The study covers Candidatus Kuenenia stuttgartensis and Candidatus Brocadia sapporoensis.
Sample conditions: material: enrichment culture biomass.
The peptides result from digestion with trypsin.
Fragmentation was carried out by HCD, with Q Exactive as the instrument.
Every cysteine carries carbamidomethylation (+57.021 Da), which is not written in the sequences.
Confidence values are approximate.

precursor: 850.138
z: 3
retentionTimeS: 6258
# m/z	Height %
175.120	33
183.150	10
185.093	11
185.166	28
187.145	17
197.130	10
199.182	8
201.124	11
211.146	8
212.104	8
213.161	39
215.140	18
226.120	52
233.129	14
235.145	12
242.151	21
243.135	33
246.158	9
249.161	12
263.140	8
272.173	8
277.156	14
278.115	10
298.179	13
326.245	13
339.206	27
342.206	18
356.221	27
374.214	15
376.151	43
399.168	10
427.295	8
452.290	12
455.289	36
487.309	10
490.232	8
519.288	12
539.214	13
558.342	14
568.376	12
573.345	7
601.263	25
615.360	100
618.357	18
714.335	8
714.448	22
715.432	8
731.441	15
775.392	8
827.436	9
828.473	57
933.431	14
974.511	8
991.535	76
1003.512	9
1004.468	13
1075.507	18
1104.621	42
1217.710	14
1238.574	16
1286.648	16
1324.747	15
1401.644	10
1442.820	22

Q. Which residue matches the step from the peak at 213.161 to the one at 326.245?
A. Between the peaks lies a gap of 113.084, matching leucine or isoleucine (L/I), for which the residue mass is 113.084.

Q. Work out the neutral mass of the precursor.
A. 2547.392 Da; that is (m/z − 1.00728) times 3.

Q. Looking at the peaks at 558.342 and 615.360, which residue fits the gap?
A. Observed difference: 57.018. Matching residue: glycine (G). Residue mass: 57.021.

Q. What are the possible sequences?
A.
#1 IVLELYPYDPQILYNVGAIQAR: very strong

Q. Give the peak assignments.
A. 175.120: y1, 185.166: a2, 213.161: b2, 215.140: int(LE-CO), 226.120: int(PQ), 242.151: int(QI), 243.135: int(LE), 246.158: y2, 249.161: int(LY-CO), 277.156: int(LY), 278.115: int(YN), 326.245: b3, 339.206: int(PQI), 342.206: int(VLE), 356.221: int(LEL), 374.214: y3, 376.151: int(PYD), 427.295: a4, 452.290: int(PQIL), 455.289: b4, 539.214: int(YPYD), 558.342: y5, 568.376: b5, 601.263: int(PYDPQ), 615.360: y6, 731.441: b6, 828.473: y8, 974.511: y9-NH3, 1104.621: y10, 1217.710: y11, 1442.820: y13

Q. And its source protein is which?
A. Exported protein (KsCSTR_31420, Q1Q4Y7, Kuenenia stuttgartiensis), residues 88 to 109.

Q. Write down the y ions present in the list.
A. y1, y2, y3, y5, y6, y8, y10, y11 and y13.